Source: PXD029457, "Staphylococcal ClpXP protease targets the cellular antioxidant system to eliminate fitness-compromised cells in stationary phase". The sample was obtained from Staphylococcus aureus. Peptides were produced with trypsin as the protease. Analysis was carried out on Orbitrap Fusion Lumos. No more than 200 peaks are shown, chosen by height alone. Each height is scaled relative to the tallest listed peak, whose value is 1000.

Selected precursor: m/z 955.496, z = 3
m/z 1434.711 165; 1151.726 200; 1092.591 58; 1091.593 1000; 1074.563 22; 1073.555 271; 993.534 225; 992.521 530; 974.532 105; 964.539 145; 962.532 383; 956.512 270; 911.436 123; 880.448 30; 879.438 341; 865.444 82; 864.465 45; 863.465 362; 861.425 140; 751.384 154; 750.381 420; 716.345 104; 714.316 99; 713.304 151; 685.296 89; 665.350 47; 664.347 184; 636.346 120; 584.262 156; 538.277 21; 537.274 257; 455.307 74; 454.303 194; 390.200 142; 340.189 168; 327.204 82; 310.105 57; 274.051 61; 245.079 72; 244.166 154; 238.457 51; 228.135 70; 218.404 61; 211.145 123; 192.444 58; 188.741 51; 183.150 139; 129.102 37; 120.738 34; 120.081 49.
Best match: ELGQHVSQIVPIEEDEVVINVFNEK, 0.90
Modified residues: none
Chemical formula: C127H202N32O43
Explained intensity: 71%
Backbone bonds with an ion: 11 of 24
Precursor neutral mass: 2863.466 Da
Residues the ladder does not order: E1-V6, S7-Q8, P11-E13, E14-V17, N23-K25
Fragment matches: 390.200 (y3); 537.274 (y4); 636.346 (y5); 750.381 (y6); 863.465 (y7); 962.532 (y8); 1434.711 (y12); 664.347 (b6); 879.438 (b8); 992.521 (b9); 1091.593 (b10); 129.102 (y1-H2O); 861.425 (b8-H2O); 183.150 (internal PI-CO); 211.145 (internal PI); 228.135 (internal IN); 245.079 (internal ED); 327.204 (internal VIN); 340.189 (internal PIE); 584.262 (internal PIEED); 713.304 (internal PIEEDE); 120.081 (imm. F); 538.277 (y4 iso1); 665.350 (b6 iso1); 751.384 (y6 iso1); 864.465 (y7 iso1); 880.448 (b8 iso1); 993.534 (b9 iso1); 1092.591 (b10 iso1)